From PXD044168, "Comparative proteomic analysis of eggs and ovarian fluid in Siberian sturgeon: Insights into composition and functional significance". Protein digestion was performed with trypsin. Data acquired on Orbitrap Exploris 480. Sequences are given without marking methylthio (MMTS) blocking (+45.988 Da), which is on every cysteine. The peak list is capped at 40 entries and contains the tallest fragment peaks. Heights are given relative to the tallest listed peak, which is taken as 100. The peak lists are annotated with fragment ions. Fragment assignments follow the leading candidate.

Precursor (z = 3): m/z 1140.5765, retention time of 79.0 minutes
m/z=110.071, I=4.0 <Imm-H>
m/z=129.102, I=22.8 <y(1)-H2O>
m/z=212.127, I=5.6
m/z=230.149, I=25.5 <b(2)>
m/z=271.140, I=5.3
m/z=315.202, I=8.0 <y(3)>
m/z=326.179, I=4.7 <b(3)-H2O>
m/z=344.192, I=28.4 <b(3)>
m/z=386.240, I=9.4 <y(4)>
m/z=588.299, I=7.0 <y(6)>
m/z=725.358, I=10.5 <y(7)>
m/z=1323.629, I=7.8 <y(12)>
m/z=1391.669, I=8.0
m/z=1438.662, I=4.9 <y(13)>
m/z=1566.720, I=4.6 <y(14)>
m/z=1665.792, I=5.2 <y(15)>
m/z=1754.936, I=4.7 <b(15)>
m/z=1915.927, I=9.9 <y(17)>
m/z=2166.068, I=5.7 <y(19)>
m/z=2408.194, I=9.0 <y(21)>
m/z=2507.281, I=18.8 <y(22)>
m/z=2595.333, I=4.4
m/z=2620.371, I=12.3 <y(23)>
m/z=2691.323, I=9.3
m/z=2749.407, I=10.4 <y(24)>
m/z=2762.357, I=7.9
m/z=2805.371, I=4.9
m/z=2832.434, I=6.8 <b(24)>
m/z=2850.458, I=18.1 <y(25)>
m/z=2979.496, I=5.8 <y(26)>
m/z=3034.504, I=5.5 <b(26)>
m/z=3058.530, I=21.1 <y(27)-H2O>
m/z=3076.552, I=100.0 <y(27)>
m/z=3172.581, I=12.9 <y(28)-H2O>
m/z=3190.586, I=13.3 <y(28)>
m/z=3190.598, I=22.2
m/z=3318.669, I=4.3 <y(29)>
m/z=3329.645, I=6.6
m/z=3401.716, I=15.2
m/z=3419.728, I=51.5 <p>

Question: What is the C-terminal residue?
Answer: K = lysine.

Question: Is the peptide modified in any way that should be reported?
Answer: Yes, this peptide has deamidation on N18.

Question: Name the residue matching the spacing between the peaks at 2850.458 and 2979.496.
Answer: Here the gap is 129.038, a match for glutamate (E) with its residue mass of 129.043.

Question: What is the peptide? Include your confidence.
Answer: TKNPETEIVEILHHLVQN(+0.98)NQEQVHSDAPAK, probability 0.90